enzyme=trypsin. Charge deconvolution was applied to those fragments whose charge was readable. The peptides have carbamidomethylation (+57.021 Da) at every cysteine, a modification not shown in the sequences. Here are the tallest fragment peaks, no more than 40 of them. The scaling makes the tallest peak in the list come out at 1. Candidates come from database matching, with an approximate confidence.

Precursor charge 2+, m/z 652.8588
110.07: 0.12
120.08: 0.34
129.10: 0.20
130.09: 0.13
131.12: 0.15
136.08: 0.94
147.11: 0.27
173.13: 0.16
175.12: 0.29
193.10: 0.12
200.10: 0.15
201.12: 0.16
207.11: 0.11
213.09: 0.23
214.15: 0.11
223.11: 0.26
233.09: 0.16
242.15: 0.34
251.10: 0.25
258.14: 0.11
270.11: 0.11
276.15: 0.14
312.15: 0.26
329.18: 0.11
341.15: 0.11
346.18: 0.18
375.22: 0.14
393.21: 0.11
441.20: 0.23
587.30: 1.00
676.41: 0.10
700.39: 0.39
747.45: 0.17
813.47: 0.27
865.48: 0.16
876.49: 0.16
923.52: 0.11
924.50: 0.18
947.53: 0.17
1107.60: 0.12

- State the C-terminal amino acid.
  Lysine, K.

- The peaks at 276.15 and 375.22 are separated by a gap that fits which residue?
  Spacing 99.07 -> valine (V), residue mass 99.07.

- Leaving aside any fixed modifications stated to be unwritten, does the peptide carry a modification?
  None to report.

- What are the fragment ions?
  147.11 [y1], 276.15 [y2], 375.22 [y3], 587.30 [y5], 700.39 [y6], 813.47 [y7], 251.10 [b2], 129.10 [y1-H2O], 130.09 [y1-NH3], 258.14 [y2-H2O], 923.52 [y8-H2O], 924.50 [y8-NH3], 233.09 [b2-H2O], 346.18 [b3-H2O], 223.11 [a2], 173.13 [internal SL-CO], 201.12 [internal SL], 213.09 [internal PD], 214.15 [internal LQ-CO], 242.15 [internal LQ], 312.15 [internal PDV], 329.18 [internal SLQ], 441.20 [internal PDVE], 136.08 [Imm-Y]

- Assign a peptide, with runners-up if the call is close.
  YSLQILPDVEK (very high)

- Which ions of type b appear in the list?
  b2.